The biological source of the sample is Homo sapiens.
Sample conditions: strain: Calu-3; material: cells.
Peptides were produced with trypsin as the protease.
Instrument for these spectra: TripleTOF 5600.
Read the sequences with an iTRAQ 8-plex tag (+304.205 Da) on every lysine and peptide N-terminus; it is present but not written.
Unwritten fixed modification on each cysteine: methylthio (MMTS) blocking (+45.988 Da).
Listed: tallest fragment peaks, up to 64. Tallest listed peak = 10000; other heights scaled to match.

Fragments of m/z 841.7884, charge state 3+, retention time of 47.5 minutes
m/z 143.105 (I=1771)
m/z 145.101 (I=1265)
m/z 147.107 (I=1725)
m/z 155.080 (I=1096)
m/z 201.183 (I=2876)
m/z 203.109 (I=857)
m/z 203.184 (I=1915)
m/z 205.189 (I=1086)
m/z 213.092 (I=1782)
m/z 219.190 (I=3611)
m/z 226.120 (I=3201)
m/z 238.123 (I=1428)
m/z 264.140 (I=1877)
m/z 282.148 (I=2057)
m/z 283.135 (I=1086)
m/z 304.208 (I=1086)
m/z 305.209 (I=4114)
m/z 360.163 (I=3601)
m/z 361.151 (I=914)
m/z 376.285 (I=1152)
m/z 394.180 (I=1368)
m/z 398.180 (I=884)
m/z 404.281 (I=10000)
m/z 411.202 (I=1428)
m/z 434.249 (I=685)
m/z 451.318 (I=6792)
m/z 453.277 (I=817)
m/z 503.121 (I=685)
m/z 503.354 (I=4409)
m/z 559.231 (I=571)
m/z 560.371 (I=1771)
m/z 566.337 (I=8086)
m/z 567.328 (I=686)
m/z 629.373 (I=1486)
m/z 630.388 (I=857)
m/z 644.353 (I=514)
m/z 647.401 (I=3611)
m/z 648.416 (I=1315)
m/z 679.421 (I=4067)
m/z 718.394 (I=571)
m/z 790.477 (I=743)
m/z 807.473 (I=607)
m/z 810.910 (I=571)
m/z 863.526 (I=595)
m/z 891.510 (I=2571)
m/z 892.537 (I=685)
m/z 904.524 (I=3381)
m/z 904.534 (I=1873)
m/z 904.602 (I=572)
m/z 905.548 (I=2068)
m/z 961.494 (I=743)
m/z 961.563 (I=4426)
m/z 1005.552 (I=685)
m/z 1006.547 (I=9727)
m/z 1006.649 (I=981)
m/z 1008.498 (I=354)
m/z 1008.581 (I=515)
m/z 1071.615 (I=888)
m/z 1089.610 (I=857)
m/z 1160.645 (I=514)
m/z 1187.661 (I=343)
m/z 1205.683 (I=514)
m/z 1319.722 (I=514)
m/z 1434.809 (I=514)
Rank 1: VVGSPFDPTTEQGPQIDK
Est. probability: 0.99
Modifications: only the fixed ones | Chemical formula: C98[13C]14H179N27[15N]2O36 | Precursor error: -1.8 ppm | Explained intensity: 57% | Bonds covered: 14 of 17 | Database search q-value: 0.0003 | Precursor neutral mass: 2522.343 Da | Residues whose order the peaks leave open: P5-F6, P8-T9, T10-E11
Assignments:
m/z 143.105 (I=1771) "none"
m/z 145.101 (I=1265) "none"
m/z 147.107 (I=1725) "none"
m/z 155.080 (I=1096) "GP internal"
m/z 201.183 (I=2876) "none"
m/z 203.109 (I=857) "none"
m/z 203.184 (I=1915) "none"
m/z 205.189 (I=1086) "none"
m/z 213.092 (I=1782) "none"
m/z 219.190 (I=3611) "none"
m/z 226.120 (I=3201) "PQ internal"
m/z 238.123 (I=1428) "none"
m/z 264.140 (I=1877) "none"
m/z 282.148 (I=2057) "none"
m/z 283.135 (I=1086) "none"
m/z 304.208 (I=1086) "none"
m/z 305.209 (I=4114) "whole tag"
m/z 360.163 (I=3601) "none"
m/z 361.151 (I=914) "none"
m/z 376.285 (I=1152) "a1"
m/z 394.180 (I=1368) "none"
m/z 398.180 (I=884) "none"
m/z 404.281 (I=10000) "b1"
m/z 411.202 (I=1428) "none"
m/z 434.249 (I=685) "none"
m/z 451.318 (I=6792) "y1"
m/z 453.277 (I=817) "none"
m/z 503.121 (I=685) "none"
m/z 503.354 (I=4409) "b2"
m/z 559.231 (I=571) "none"
m/z 560.371 (I=1771) "b3"
m/z 566.337 (I=8086) "y2"
m/z 567.328 (I=686) "none"
m/z 629.373 (I=1486) "none"
m/z 630.388 (I=857) "none"
m/z 644.353 (I=514) "none"
m/z 647.401 (I=3611) "b4"
m/z 648.416 (I=1315) "none"
m/z 679.421 (I=4067) "y3"
m/z 718.394 (I=571) "none"
m/z 790.477 (I=743) "y4-NH3"
m/z 807.473 (I=607) "y4"
m/z 810.910 (I=571) "none"
m/z 863.526 (I=595) "a6"
m/z 891.510 (I=2571) "b6"
m/z 892.537 (I=685) "none"
m/z 904.524 (I=3381) "none"
m/z 904.534 (I=1873) "y5"
m/z 904.602 (I=572) "none"
m/z 905.548 (I=2068) "none"
m/z 961.494 (I=743) "none"
m/z 961.563 (I=4426) "y6"
m/z 1005.552 (I=685) "none"
m/z 1006.547 (I=9727) "b7"
m/z 1006.649 (I=981) "none"
m/z 1008.498 (I=354) "none"
m/z 1008.581 (I=515) "none"
m/z 1071.615 (I=888) "y7-H2O"
m/z 1089.610 (I=857) "y7"
m/z 1160.645 (I=514) "none"
m/z 1187.661 (I=343) "none"
m/z 1205.683 (I=514) "none"
m/z 1319.722 (I=514) "y9"
m/z 1434.809 (I=514) "none"